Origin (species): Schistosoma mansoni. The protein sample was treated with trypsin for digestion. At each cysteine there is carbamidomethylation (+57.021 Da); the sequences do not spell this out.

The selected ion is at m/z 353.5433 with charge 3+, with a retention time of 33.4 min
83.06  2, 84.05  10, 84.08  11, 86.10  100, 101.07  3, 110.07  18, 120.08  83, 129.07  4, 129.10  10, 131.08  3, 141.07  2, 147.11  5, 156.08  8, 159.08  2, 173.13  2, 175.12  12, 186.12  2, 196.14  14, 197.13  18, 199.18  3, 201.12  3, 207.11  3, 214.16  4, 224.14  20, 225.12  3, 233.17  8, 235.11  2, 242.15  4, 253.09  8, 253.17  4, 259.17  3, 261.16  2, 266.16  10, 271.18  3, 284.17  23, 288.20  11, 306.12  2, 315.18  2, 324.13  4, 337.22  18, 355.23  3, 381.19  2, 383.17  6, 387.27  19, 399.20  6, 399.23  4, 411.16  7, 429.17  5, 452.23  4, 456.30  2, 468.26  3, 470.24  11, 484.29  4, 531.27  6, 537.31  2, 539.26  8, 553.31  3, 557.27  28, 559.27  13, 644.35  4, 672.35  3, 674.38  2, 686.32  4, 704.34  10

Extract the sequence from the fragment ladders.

At charge 3+, a precursor m/z of 353.5433 gives a neutral mass of 1057.608 Da.

y series read C-terminus first; origin at water plus a proton (19.018):
y1 175.12: +156.10 = R
y2 288.20: +113.08 = L/I
y3 387.27: +99.07 = V
The last y ion falls 671.35 short of MH+, which corresponds to unidentified residues

Take a proton (1.007) as the start and read the b series from the N-terminus:
b 399.23: +398.22 = unidentified residues
b 559.27: +160.04 = C(+57.02)
b 672.35: +113.08 = L/I
Final b -> MH+ less water: 368.25 = unidentified residues

Result: <398.22>CLVLR, incomplete where a mass is shown. Read L as L or I.

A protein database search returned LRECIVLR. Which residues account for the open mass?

398.22 = LRE (calculated 398.228)
Its calculated mass is 1057.607 Da, and the precursor gives 1057.608.

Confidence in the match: high, 98%
Interpreted peaks: 84.05 is imm. E-H2O | 86.10 is imm. L/I | 175.12 is y1 | 253.17 is b2-NH3 | 271.18 is y2-NH3 | 288.20 is y2 | 387.27 is y3 | 399.23 is b3 | 531.27 is a4 | 559.27 is b4 | 644.35 is a5 | 672.35 is b5
Probably co-isolated: QLLFSADHK [z=3] - 147.11 is y1 | 242.15 is b2 | 284.17 is y2 | 355.23 is b3 | 399.20 is y3 | 470.24 is y4 | 557.27 is y5 | 704.34 is y6